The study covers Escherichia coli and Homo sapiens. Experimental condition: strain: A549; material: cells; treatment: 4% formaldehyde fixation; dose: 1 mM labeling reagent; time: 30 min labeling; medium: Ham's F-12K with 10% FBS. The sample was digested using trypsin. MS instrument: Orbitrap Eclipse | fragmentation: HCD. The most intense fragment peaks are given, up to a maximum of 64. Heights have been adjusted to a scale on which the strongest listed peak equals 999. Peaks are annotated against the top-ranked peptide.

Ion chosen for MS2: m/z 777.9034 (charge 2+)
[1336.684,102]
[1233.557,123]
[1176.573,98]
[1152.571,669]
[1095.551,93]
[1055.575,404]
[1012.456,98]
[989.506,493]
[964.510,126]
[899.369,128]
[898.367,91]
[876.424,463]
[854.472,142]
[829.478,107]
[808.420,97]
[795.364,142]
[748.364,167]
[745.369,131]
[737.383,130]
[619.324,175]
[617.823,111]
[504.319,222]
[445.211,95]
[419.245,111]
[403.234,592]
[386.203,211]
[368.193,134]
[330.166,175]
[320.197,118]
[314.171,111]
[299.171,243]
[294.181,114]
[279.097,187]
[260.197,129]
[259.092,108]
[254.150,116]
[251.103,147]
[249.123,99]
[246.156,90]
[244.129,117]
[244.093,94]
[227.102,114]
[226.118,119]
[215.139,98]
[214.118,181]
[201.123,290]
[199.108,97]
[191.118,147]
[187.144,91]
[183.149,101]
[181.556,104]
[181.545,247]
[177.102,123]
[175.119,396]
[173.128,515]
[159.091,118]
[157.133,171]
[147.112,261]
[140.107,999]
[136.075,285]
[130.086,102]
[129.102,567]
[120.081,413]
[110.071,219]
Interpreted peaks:
m/z 120.081: immonium F
m/z 136.075: immonium Y
m/z 175.119: y1
m/z 191.118: a2
m/z 386.203: b3-17
m/z 403.234: b3
m/z 419.245: y3
m/z 445.211: int. AEML
m/z 619.324: y5
m/z 748.364: y6
m/z 876.424: y7
m/z 989.506: y8
m/z 1152.571: y9
m/z 1336.684: y10
Peptide: AFK(+56.03)YIQEAEMLR [fairly confident, 90%]
Chemical formula: C71H111N17O20S; Calculated monoisotopic mass: 1553.7912 Da; Mass error: +0.7 ppm; Bonds covered: 8 of 11; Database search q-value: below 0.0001; Organism: Homo sapiens